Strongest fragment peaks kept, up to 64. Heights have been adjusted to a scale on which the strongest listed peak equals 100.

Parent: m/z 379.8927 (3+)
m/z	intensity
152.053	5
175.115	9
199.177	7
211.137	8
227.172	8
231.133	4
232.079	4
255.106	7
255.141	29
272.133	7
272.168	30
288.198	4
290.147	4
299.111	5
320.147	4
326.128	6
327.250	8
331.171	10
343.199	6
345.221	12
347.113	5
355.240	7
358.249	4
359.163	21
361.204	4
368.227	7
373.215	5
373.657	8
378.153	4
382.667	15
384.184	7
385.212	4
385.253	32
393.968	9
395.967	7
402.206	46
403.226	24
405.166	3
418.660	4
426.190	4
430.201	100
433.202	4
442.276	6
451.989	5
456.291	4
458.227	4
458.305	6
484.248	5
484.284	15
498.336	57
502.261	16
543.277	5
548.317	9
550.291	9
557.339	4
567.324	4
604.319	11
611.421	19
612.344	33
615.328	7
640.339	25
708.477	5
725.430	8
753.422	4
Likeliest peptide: RDSAPLILPR
Reliability: 0.99
Chemical formula: C50H88N16O14
Theoretical neutral mass: 1136.6666 Da
Precursor mass error: -9.1 ppm
Backbone bonds with an ion: 8 of 9
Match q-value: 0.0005
Source protein: Internal virion protein (gp36, A9J7C3)
Order not fixed by the main ion series: R1-D2
Peak identities: 175.115 (y1); 272.168 (y2); 385.253 (y3); 498.336 (y4); 611.421 (y5); 708.477 (y6); 272.133 (b2); 359.163 (b3); 430.201 (b4); 640.339 (b6); 753.422 (b7); 255.141 (y2-NH3); 368.227 (y3-NH3); 255.106 (b2-NH3); 331.171 (a3); 402.206 (a4); 612.344 (a6); 725.430 (a7); 227.172 (int LI)
Likely also present: RVVETFIDR [z=3] - 355.240 (b3); 403.226 (y3); 484.284 (b4); 550.291 (y4)

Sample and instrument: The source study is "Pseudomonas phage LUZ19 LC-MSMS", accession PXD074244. The sample comes from Pseudomonas phage LUZ19. Digestion: trypsin. Mass spectrometer used: impact II.